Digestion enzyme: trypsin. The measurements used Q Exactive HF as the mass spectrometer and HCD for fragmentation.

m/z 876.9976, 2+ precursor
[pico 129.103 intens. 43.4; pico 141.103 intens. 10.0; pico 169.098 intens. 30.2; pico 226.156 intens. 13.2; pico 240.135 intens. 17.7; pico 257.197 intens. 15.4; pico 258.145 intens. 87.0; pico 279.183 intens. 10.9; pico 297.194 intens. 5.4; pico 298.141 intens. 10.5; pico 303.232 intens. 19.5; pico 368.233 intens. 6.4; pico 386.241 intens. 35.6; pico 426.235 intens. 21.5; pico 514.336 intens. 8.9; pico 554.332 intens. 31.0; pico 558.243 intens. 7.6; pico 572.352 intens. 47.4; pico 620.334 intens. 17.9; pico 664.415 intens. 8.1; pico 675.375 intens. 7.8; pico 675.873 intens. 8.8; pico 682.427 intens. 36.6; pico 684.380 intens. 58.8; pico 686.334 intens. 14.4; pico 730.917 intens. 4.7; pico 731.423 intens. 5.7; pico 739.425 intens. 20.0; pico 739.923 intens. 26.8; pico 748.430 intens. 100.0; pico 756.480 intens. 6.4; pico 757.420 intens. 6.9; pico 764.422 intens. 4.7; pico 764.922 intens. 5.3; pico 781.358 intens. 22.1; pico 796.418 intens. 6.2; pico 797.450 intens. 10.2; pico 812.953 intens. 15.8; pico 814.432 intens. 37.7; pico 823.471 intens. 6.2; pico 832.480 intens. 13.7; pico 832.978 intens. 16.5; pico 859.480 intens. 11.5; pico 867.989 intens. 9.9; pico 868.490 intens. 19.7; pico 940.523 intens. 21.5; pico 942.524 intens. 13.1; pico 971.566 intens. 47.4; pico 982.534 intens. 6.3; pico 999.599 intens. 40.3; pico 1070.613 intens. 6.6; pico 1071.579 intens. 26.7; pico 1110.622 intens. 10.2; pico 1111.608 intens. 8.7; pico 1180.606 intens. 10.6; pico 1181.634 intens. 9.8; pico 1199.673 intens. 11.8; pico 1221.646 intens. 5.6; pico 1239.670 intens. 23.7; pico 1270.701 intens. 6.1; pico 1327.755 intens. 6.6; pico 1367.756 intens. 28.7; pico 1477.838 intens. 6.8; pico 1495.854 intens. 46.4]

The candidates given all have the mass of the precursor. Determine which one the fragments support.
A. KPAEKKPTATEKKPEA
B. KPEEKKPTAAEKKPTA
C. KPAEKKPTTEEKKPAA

Candidate C.

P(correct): 99%
Assignments: 141.103: int PA-CO, 169.098: int PA, 226.156: b2, 240.135: y3-H2O, 257.197: int KK, 258.145: y3, 279.183: b3-H2O, 297.194: b3, 298.141: int PAE, 368.233: y4-H2O, 386.241: y4, 426.235: b4, 514.336: y5, 554.332: b5, 558.243: int PTTEE, 620.334: b11++, 664.415: b6-H2O, 675.375: b12-H2O++, 675.873: b12-NH3++, 682.427: b6, 684.380: b12++, 686.334: int PTTEEK, 739.425: b13-H2O++, 739.923: b13-NH3++, 748.430: b13++, 764.422: y14++, 764.922: y14++ M+1, 812.953: y15++, 823.471: b15-H2O++, 832.480: b15++, 832.978: b15++ M+1, 867.989: parent-H2O++, 868.490: parent-NH3++, 1071.579: y10, 1110.622: b10, 1199.673: y11, 1221.646: b11-H2O, 1239.670: b11, 1327.755: y12, 1367.756: b12, 1477.838: b13-H2O, 1495.854: b13